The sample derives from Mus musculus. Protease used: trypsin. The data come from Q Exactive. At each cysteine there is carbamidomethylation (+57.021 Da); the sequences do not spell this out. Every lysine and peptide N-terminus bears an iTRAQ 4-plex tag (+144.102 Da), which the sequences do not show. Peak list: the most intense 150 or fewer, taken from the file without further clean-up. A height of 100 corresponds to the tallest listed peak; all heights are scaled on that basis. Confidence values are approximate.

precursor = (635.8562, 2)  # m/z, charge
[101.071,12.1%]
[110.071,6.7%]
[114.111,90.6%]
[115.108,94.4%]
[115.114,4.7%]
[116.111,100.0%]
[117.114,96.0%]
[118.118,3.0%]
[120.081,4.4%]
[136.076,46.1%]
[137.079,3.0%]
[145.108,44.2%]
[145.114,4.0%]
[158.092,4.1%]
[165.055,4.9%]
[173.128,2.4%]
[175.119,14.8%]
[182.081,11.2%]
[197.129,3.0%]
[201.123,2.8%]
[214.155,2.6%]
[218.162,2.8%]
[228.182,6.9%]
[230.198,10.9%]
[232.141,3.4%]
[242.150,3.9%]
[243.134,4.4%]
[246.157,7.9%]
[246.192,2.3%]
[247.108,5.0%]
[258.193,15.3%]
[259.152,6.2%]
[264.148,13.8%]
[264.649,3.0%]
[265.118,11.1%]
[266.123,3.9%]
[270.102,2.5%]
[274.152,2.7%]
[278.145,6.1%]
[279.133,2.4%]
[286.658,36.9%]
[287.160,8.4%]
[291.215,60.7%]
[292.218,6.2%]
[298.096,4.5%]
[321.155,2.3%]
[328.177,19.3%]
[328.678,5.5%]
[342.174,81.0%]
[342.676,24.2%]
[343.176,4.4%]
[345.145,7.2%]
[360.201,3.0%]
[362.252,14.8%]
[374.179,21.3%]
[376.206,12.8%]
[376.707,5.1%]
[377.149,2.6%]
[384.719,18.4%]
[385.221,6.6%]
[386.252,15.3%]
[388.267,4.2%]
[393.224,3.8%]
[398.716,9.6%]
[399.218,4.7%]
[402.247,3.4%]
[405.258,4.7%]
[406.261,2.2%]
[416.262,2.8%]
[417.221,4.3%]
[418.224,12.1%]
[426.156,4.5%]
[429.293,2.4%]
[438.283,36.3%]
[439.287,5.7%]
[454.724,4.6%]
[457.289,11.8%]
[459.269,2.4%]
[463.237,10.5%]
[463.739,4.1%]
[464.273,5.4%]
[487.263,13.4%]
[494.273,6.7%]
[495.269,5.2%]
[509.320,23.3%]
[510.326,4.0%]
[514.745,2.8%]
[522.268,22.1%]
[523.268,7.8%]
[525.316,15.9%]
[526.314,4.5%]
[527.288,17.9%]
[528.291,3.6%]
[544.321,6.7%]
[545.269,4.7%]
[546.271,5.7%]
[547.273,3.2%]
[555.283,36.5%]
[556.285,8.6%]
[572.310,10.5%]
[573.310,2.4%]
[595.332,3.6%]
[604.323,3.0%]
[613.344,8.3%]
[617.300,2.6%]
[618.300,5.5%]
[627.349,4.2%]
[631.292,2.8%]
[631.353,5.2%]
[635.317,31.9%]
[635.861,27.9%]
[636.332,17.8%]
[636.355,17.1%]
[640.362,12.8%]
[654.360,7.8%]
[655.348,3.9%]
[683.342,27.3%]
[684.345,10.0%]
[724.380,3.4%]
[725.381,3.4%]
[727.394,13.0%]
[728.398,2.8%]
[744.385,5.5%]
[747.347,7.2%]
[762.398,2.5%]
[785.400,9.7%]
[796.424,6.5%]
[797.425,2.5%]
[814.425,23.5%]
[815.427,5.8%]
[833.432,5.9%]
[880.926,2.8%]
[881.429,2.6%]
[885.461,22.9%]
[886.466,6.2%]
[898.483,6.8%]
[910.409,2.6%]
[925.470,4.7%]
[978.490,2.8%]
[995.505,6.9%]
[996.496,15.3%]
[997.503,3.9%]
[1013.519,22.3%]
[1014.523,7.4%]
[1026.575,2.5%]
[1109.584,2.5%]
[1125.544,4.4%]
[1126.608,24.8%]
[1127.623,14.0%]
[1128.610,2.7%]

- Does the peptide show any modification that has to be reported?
  No modifications to list.

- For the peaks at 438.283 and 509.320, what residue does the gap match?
  The observed gap, 71.037, agrees with the residue mass of alanine (A), 71.037.

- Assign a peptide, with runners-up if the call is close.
  IQASSMAFK
Reliability: confident

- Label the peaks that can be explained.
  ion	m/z
Q immonium	101.071
tag reporter	114.111
tag reporter	115.108
tag reporter	115.114
tag reporter	116.111
tag reporter	117.114
tag reporter 13C	118.118
F immonium	120.081
tag ion	145.108
a1	230.198
b1	258.193
y1	291.215
y1 13C	292.218
int(ASSM)	377.149
b2	386.252
a3	429.293
y2	438.283
y2 13C	439.287
b3	457.289
y3	509.320
y3 13C	510.326
b4	544.321
b5-H2O	613.344
parent-NH3++	627.349
b5	631.353
parent++	635.861
y4	640.362
y5	727.394
y5 13C	728.398
b6-H2O	744.385
b6	762.398
y6	814.425
y6 13C	815.427
b7	833.432
y7	885.461
y7 13C	886.466
y8-H2O	995.505
y8-NH3	996.496
y8-NH3 13C	997.503
y8	1013.519
y8 13C	1014.523

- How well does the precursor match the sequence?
  The calculated value is m/z 635.8570, and the resulting error is -1.3 ppm.

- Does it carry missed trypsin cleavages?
  Missed sites: 0.

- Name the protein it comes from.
  Transgelin-2 (Tagln2, Q9WVA4), residues 80 to 88.

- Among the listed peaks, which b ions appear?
  b1, b2, b3, b4, b5, b6 and b7.